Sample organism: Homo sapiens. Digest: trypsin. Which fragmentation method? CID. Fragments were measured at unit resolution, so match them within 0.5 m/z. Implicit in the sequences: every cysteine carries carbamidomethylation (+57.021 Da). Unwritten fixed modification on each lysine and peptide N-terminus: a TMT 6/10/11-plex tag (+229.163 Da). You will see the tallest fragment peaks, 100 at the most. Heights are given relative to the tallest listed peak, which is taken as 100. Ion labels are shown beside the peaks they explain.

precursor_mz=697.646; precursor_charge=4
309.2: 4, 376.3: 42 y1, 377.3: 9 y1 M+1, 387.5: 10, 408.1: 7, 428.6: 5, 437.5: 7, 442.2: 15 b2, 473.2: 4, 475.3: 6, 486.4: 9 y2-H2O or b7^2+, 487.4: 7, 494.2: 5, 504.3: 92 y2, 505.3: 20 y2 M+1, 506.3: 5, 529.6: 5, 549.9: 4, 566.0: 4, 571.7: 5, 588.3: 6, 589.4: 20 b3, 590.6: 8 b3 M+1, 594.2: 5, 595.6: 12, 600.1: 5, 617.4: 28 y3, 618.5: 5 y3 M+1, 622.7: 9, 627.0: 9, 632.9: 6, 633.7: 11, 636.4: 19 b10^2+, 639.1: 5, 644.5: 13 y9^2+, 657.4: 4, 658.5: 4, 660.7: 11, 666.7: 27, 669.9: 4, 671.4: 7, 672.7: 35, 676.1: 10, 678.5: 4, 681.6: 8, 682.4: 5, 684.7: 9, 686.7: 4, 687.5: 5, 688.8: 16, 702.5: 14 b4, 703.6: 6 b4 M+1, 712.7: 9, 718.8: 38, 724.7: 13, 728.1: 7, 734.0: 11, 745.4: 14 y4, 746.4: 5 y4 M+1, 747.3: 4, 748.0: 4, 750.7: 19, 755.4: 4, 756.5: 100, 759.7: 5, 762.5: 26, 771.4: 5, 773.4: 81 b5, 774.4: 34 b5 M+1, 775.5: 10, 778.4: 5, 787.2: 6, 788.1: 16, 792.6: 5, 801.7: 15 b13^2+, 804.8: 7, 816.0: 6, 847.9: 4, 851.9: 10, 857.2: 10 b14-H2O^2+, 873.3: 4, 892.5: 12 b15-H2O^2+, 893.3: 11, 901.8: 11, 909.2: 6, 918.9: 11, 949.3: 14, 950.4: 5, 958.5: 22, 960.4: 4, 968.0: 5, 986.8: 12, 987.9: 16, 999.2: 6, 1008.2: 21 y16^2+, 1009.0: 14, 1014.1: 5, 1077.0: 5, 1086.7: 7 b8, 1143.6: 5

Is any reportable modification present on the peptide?
No modifications to list.

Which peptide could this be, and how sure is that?
IVFIAPTDQGTQTEALQQLQK 0.99

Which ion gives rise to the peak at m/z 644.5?
That peak, m/z 644.5, is y9^2+: the last 9 residues (TEALQQLQK), charge 2+.